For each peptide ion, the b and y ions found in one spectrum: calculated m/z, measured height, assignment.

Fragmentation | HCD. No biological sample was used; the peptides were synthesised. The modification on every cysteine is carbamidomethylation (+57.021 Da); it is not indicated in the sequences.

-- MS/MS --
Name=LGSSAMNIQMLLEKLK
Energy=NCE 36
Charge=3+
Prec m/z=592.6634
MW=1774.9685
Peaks
1360.769, 170 y11
1229.729, 460 y10
1115.686, 350 y9
1002.602, 879 y8
874.543, 999 y7
831.950, 170 y15(2+)
743.503, 679 y6
680.888, 150 y11(2+)
661.297, 220 b7
630.419, 789 y5
517.334, 729 y4
416.214, 50 b5
388.292, 669 y3
260.197, 430 y2
258.145, 390 b3
171.113, 909 b2
147.113, 400 y1

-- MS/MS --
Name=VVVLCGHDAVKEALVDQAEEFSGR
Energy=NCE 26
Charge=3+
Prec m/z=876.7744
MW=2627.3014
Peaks
1450.681, 110 y13
1321.638, 100 y12
1250.601, 110 y11
1215.589, 579 y22(2+)
1166.055, 370 y21(2+)
1137.517, 679 y10
1109.513, 559 y20(2+)
1050.540, 569 b10
1038.449, 999 y9
1029.498, 250 y19(2+)
951.472, 150 b9
932.458, 140 y17(2+)
923.422, 380 y8
853.451, 370 b16(2+)
795.937, 360 b15(2+)
795.363, 430 y7
789.892, 140 y14(2+)
746.403, 140 b14(2+)
724.326, 160 y6
689.861, 470 b13(2+)
654.342, 180 b12(2+)
466.241, 90 y4
298.213, 170 b3
199.144, 390 b2
175.119, 80 y1

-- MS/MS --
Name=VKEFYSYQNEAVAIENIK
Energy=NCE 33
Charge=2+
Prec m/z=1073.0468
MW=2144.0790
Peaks
1478.749, 420 y13
1458.690, 130 b12
1391.717, 160 y12
1359.622, 120 b11
1228.653, 350 y11
1100.595, 360 y10
1045.499, 130 b8
986.552, 150 y9
857.509, 310 y8
786.472, 330 y7
729.849, 100 b12(2+)
687.404, 999 y6
667.345, 150 b5
616.366, 500 y5
504.282, 270 b4
503.282, 849 y4
374.240, 430 y3
357.213, 729 b3
260.197, 140 y2
228.171, 420 b2
147.113, 140 y1

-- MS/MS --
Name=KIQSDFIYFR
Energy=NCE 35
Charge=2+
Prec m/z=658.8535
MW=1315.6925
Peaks
1188.605, 412 y9
1075.521, 999 y8
995.520, 12 b8
947.462, 550 y7
860.430, 162 y6
832.456, 37 b7
745.403, 425 y5
719.372, 25 b6
598.335, 112 y4
572.304, 37 b5
538.264, 12 y8(2+)
485.251, 225 y3
370.245, 75 b3
322.187, 87 y2
242.186, 137 b2
175.119, 187 y1